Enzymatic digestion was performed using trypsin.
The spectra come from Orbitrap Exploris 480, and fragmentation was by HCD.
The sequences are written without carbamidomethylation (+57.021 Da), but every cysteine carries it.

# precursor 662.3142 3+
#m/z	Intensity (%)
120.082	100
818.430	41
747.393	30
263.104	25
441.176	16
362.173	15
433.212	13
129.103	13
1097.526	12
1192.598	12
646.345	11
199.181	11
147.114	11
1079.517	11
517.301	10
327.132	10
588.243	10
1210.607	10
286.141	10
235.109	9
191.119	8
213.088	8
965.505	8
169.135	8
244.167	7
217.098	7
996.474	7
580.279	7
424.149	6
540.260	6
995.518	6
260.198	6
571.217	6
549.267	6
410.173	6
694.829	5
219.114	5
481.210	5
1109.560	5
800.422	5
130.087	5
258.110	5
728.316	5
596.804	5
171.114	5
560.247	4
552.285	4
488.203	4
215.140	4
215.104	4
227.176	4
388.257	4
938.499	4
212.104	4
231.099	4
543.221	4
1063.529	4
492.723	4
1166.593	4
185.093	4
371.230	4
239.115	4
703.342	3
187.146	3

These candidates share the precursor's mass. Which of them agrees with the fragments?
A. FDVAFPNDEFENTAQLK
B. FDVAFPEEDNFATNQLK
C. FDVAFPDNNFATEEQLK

Choice C, FDVAFPDNNFATEEQLK.

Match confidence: near certain, 99%
Peak assignments:
120.082 → immonium F
129.103 → y(1)-H2O
130.087 → y(1)-NH3
147.114 → y(1)
171.114 → int(VA)
185.093 → int(PD-CO)
191.119 → int(AF-CO)
213.088 → int(PD)
215.104 → int(DV)
219.114 → int(AF)
231.099 → int(TE)
235.109 → a(2)
258.110 → int(EQ)
260.198 → y(2)
263.104 → b(2)
286.141 → int(DVA)
327.132 → int(PDN)
362.173 → b(3)
371.230 → y(3)-NH3
388.257 → y(3)
433.212 → b(4)
441.176 → int(PDNN)
488.203 → int(TEEQ)
517.301 → y(4)
552.285 → a(5)
580.279 → b(5)
588.243 → int(PDNNF)
646.345 → y(5)
694.829 → y(12)-NH3++
703.342 → y(12)++
747.393 → y(6)
800.422 → y(7)-H2O
818.430 → y(7)
965.505 → y(8)